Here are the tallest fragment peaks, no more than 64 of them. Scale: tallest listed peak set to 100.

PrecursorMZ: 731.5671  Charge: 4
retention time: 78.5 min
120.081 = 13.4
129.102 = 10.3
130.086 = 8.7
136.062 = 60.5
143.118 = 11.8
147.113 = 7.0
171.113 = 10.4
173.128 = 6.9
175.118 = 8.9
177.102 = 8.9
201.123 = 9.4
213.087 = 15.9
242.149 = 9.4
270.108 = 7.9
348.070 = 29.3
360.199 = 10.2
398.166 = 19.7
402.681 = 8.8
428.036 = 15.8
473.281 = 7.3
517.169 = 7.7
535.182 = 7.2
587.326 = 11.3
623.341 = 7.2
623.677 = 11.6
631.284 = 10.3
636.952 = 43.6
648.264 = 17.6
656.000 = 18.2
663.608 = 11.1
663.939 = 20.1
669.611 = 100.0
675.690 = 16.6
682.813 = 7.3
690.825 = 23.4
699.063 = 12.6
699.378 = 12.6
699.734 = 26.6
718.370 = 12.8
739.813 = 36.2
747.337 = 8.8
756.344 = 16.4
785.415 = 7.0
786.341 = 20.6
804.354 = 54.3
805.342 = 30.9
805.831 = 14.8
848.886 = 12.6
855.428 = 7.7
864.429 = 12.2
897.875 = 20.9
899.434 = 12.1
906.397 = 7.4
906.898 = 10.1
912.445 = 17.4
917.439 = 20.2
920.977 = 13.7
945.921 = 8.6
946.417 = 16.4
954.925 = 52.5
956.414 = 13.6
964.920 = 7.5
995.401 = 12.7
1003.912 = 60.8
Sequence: ISGSGMDVGLPDGQMGNS(ph)EVGHMNLGAGR (very strong, 99%)
Modifications: phosphorylation on S18
Theoretical neutral mass: 2922.2460 Da
Share of listed intensity explained: 57%
Cleavages seen: 14 of 28
Protein match: 2,3-bisphosphoglycerate-independent phosphoglycerate mutase (gpmI, Q9HU53)
Observed mass: 2922.239 Da
Cleavage: one end was not made by the enzyme
Order taken from the database: I1-S2, G3-D7, P11-D12, G13-M15, G16-V20, G26-G28
Peak labels:
mz,ion
143.118,internal-GL-CO
171.113,internal-GL
173.128,a2
175.118,y1
201.123,b2
213.087,internal-PD
242.149,internal-LGA
270.108,internal-PDG
360.199,y4
398.166,internal-PDGQ
473.281,y5
587.326,y6
648.264,b7
669.611,y19+++
690.825,y14-H3PO4++
718.370,y7
739.813,y14++
747.337,b8
756.344,y15-H3PO4++
786.341,b9-H2O
804.354,b9
848.886,y17-H3PO4++
855.428,y8
897.875,y17++
899.434,b10-H2O
906.397,y18-H3PO4++
906.898,y18-H3PO4++ isotope
912.445,y9
917.439,b10
954.925,y19-H3PO4++
995.401,y19-NH3++
1003.912,y19++

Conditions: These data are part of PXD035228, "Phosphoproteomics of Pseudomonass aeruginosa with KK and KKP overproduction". The biological material was derived from Pseudomonas aeruginosa PAO1. Sample conditions: strain: PAO1; genotype: overexpression of pfkA-pfkB-pfpC (KKP) from pHERD20T; treatment: L-arabinose induction; medium: LB with ampicillin. The digestion used trypsin. Precursors were fragmented using HCD; instrument: Q Exactive HF.